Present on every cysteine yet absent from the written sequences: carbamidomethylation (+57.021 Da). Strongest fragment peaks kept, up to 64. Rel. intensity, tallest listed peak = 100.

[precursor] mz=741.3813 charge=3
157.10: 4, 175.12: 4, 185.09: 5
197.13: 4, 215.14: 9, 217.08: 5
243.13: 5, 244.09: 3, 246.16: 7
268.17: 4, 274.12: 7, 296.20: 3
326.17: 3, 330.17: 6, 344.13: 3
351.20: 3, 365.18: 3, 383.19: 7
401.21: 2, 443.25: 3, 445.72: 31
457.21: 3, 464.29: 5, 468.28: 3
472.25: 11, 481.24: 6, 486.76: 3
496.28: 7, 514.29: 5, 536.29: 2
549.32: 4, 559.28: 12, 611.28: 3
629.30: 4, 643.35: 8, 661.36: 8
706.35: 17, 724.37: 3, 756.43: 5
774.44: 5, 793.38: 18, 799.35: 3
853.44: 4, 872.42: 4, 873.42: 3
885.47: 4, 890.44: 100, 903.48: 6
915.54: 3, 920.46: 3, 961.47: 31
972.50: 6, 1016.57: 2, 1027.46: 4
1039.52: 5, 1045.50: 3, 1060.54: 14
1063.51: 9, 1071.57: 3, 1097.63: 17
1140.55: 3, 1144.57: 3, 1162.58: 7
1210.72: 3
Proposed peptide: ELTGLFLECVVAPSFSPEAR
Estimated confidence: 99%
Modifications: only the fixed ones
Calculated monoisotopic mass: 2221.1089 Da
Precursor mass error: +5.9 ppm
Share of listed intensity explained: 74%
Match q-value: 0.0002
Residues the ladder does not order: E1-L2, T3-L5, P17-E18
Assigned peaks:
- 157.10: internal PS-CO
- 175.12: y(1)
- 185.09: internal PS
- 215.14: a(2)
- 243.13: b(2)
- 246.16: y(2)
- 268.17: internal VAP
- 326.17: b(3)-H2O
- 383.19: b(4)-H2O
- 445.72: y(8)++
- 472.25: y(4)
- 481.24: y(9)++
- 496.28: b(5)-H2O
- 514.29: b(5)
- 559.28: y(5)
- 643.35: b(6)-H2O
- 661.36: b(6)
- 706.35: y(6)
- 756.43: b(7)-H2O
- 774.44: b(7)
- 793.38: y(7)
- 872.42: y(8)-H2O
- 873.42: y(8)-NH3
- 885.47: b(8)-H2O
- 890.44: y(8)
- 903.48: b(8)
- 961.47: y(9)
- 1045.50: b(9)-H2O
- 1060.54: y(10)
- 1063.51: b(9)
- 1144.57: b(10)-H2O
- 1162.58: b(10)

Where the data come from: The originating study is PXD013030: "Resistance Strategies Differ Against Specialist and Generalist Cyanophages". Sample conditions: organism: Synechococcus; treatment: cyanophage infection. Protease for the digest: trypsin. Spectra were acquired by HCD fragmentation; the instrument was Q Exactive.